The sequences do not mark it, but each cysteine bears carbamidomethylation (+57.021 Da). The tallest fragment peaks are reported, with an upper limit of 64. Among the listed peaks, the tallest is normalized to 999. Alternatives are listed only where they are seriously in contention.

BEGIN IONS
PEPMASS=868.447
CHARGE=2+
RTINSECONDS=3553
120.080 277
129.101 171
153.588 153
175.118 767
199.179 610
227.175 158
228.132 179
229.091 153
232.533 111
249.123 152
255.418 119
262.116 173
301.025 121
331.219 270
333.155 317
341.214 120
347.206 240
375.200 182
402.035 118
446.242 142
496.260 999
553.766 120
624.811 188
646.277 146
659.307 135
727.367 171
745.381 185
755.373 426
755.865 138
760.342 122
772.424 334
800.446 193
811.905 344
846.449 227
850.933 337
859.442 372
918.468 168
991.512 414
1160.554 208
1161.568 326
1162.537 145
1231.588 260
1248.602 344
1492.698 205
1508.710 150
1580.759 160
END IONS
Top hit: LLGGFAADTLTSEERR [0.99]
Elemental formula: C74H122N22O26; Monoisotopic mass: 1734.8901 Da; Bond coverage: 8 of 15; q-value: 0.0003; From protein: Uncharacterized protein (NITMOv2_1058, A0A0K2G9F8); Protein's organism: Nitrospira moscoviensis; Observed mass: 1734.879 Da
Explained peaks: 120.080: F immonium; 175.118: y1; 199.179: a2; 227.175: b2; 228.132: int LGG; 262.116: int GGF; 331.219: y2; 333.155: int GGFA; 341.214: b4; 375.200: int LGGF; 496.260: y8++; 553.766: y9++; 624.811: y11++; 659.307: y5-NH3; 727.367: b8-H2O; 745.381: b8; 755.373: y14++; 811.905: y15++; 859.442: prec-H2O++; 991.512: y8; 1160.554: y10-NH3; 1231.588: y11-NH3; 1248.602: y11; 1492.698: y14-NH3

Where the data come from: Sampled organism(s): Nitrospira moscoviensis. Recorded for this sample: run type: fraction series; strain: M-1; genome: NZ_CP011801.1; material: cells; medium: NOB mineral salts medium with nitrite; setting: membrane bioreactor, steady state; extract: soluble protein fraction, high pH reversed-phase fractionated; fraction: high pH fraction 6. Enzymatic digestion was performed using trypsin. The data come from Q Exactive.